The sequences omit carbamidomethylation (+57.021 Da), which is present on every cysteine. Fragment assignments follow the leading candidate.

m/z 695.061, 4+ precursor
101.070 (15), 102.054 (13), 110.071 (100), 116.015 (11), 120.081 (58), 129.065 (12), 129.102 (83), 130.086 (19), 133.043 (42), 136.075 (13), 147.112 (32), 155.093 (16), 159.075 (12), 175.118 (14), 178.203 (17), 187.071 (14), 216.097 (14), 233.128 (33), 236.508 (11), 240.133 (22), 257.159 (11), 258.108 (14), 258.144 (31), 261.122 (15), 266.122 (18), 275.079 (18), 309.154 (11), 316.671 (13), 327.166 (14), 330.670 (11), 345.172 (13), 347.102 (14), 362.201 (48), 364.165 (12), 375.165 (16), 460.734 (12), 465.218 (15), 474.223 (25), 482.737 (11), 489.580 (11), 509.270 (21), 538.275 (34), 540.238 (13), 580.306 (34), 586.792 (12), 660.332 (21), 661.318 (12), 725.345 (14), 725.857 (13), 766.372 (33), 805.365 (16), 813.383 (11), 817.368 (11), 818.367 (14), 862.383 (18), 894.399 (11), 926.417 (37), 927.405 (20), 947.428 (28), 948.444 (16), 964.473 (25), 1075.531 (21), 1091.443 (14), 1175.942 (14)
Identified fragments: 147.11 -> y1, 362.20 -> y3, 509.27 -> y4, 580.31 -> y5, 766.37 -> y7, 266.12 -> b2, 660.33 -> b5, 330.67 -> b5^2, 947.43 -> b8, 474.22 -> b8^2, 1075.53 -> b9, 538.28 -> b9^2, 586.79 -> b10^2, 725.35 -> b12^2, 805.37 -> b13^2, 862.38 -> b14^2, 926.42 -> b15^2, 129.10 -> y1-H2O, 130.09 -> y1-NH3, 257.16 -> y2-H2O, 258.14 -> y2-NH3, 345.17 -> y3-NH3, 465.22 -> b8-H2O^2, 159.08 -> int. TG, 187.07 -> int. GE, 216.10 -> int. SQ, 233.13 -> int. PY-CO, 258.11 -> int. GEA, 261.12 -> int. PY, 275.08 -> int. NC, 347.10 -> int. CGE, 375.17 -> int. PYN, 101.07 -> imm. Q, 102.05 -> imm. E, 110.07 -> imm. H, 120.08 -> imm. F, 133.04 -> imm. C(cam), 136.08 -> imm. Y
Leading candidate: HQRTHTGEKPYNCNQCGEAFSQK
Chance of being right: 0.99
Elemental formula: C114H173N39O39S2
Share of listed intensity explained: 73%
Observed mass: 2776.215 Da

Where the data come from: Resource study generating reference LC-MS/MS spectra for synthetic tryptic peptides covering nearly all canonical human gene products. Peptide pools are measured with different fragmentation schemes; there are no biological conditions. For these spectra the fragmentation method was HCD. Sample: chemically synthesised peptides.